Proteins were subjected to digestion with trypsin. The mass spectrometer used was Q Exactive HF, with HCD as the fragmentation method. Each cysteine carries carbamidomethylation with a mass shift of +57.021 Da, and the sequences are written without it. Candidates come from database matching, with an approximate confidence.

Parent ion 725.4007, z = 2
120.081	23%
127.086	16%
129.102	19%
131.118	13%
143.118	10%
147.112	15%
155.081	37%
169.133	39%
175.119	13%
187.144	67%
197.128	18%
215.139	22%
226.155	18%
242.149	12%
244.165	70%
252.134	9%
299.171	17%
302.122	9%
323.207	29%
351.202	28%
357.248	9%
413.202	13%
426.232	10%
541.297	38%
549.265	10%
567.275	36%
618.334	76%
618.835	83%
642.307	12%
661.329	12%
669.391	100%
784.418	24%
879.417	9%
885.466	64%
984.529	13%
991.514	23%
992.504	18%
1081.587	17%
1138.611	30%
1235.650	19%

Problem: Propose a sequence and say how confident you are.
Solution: TLPGPVTDPSQLPK
Certainty: 99%

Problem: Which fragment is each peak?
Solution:
m/z 147.11: y1 +K
m/z 244.17: y2 +P
m/z 357.25: y3 +L
m/z 669.39: y6 +PSQ
m/z 784.42: y7 +D
m/z 885.47: y8 +T
m/z 984.53: y9 +V
m/z 1081.59: y10 +P
m/z 541.30: y10^2
m/z 1138.61: y11 +G
m/z 1235.65: y12 +P
m/z 618.33: y12^2
m/z 215.14: b2 +TL
m/z 129.10: y1-18
m/z 226.16: y2-18
m/z 197.13: b2-18
m/z 351.20: b4-18
m/z 187.14: a2
m/z 127.09: int(PG-28)
m/z 155.08: int(PG)
m/z 242.15: int(QL)
m/z 252.13: int(PGP)
m/z 413.20: int(PVTD)
m/z 426.23: int(PSQL)
m/z 567.28: int(PGPVTD)
m/z 618.84: y12^2 13C

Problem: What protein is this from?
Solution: Glutamine synthetase cytosolic isozyme 1-1 (GLN1-1, Q56WN1, Arabidopsis thaliana), residues 39 to 52; it is shared, with other genes numbering 4.

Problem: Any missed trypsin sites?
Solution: There are none.